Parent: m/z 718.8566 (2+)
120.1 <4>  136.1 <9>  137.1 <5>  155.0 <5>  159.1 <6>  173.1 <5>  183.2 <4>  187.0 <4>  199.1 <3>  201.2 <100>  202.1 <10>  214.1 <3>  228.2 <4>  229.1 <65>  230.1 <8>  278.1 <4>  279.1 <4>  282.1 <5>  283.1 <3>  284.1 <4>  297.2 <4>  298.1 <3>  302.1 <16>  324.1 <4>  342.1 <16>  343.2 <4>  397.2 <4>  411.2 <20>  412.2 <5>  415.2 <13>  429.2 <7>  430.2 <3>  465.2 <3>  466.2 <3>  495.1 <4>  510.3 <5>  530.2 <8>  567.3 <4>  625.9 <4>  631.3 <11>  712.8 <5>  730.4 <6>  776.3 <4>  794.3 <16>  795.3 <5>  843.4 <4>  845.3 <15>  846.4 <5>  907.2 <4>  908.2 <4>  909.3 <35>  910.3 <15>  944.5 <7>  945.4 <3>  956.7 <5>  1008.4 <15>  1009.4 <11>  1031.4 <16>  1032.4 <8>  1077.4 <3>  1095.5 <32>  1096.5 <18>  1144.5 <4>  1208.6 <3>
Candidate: DILSVDYTDIM[+15.9949]K[+8.0142]
How sure: very strong
Alternatives: -
Modifications: oxidation on M11 and a heavy SILAC label on K12
Theoretical neutral mass: 1435.6996 Da
Mass error: -0.7 ppm
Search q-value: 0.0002
Observed mass: 1435.699 Da
Residues whose order the peaks leave open: D1-I2
Matched peaks: immonium Y = 136.1, y1 = 155.0, a2 = 201.2, b2 = 229.1, y2-H2O = 284.1, y2 = 302.1, b3-H2O = 324.1, b3 = 342.1, y3-H2O = 397.2, b4-H2O = 411.2, b4-H2O isotope = 412.2, y3 = 415.2, b4 = 429.2, b4 isotope = 430.2, b5-H2O = 510.3, y4 = 530.2, y5 = 631.3, y6-H2O = 776.3, y6 = 794.3, y6 isotope = 795.3, y7 = 909.3, y7 isotope = 910.3, y8 = 1008.4, y8 isotope = 1009.4, y9-H2O = 1077.4, y9 = 1095.5, y9 isotope = 1096.5, y10 = 1208.6

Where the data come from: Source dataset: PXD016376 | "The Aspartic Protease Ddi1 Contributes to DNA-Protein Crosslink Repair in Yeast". Sample from Saccharomyces cerevisiae. The sample: material: chromatin fraction. enzyme=trypsin. Acquisition details: instrument Orbitrap Fusion, fragmentation HCD. Fragment tolerance: 0.5 m/z.